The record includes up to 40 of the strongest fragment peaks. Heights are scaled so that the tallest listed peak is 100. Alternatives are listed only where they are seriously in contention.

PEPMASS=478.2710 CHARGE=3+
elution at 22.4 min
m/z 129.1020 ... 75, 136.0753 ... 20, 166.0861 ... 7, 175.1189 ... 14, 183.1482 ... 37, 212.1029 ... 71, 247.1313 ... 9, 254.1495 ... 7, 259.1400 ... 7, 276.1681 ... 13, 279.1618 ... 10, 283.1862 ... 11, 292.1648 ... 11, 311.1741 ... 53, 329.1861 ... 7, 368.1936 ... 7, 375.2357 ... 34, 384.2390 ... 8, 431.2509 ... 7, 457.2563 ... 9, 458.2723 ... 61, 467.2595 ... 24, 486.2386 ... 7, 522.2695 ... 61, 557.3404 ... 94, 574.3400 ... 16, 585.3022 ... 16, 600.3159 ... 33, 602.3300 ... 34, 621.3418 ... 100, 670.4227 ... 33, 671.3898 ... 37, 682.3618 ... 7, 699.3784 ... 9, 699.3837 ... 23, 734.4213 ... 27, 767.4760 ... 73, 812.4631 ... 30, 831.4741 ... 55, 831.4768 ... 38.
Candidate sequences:
1) YKPNVPIVM(+15.99)VTR (firm)
PTMs: oxidation on M9; Chemical formula: C65H109N17O17S; Theoretical neutral mass: 1431.7908 Da; Share of listed intensity explained: 73%; Backbone bonds with an ion: 8 of 11; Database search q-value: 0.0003; Precursor neutral mass: 1431.791 Da; Residues the ladder does not order: Y1-K2, P3-V5
Assignments: 175.1189 -> y1+, 276.1681 -> y2+, 375.2357 -> y3+, 522.2695 -> y4+, 621.3418 -> y5+, 311.1741 -> y5++, 734.4213 -> y6+, 831.4768 -> y7+, 292.1648 -> b2+, 602.3300 -> b5+, 699.3837 -> b6+, 812.4631 -> b7+, 259.1400 -> y2-NH3+, 458.2723 -> y4-CH4SO+, 557.3404 -> y5-CH4SO+, 670.4227 -> y6-CH4SO+, 767.4760 -> y7-CH4SO+, 457.2563 -> y8-NH3++, 486.2386 -> b4-NH3+, 585.3022 -> b5-NH3+, 682.3618 -> b6-NH3+, 671.3898 -> a6+, 212.1029 -> int. PN, 136.0753 -> Imm-Y

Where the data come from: The digest was prepared with trypsin.